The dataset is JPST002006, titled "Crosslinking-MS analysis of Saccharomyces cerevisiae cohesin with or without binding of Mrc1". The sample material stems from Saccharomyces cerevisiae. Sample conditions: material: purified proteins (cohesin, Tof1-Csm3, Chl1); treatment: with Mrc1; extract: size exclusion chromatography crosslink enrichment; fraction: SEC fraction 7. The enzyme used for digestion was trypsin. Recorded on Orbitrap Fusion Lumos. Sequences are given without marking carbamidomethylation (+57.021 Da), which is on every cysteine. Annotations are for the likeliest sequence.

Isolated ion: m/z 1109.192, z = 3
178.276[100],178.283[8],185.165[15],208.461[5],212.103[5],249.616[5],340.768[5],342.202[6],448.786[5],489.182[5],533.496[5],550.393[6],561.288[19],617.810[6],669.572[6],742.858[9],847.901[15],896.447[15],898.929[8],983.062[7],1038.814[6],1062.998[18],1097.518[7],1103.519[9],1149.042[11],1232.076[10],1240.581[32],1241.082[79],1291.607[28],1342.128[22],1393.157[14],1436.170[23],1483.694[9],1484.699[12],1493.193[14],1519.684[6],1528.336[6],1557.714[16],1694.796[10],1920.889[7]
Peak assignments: y5 561.288, y8 +PTH 896.447, y14 1483.694, y16 +PN 1694.796, y16(2+) 847.901, y25(2+) 1240.581, b3 +VLE 342.202, y25-NH3(2+) 1232.076, a2 185.165, prec-NH3(3+) 1103.519, y25(2+) 13C 1241.082, y14 13C 1484.699
First choice: VLENSTTTPSTAGPSSTPNPSSNTTPTHPTSEK
Reliability: possible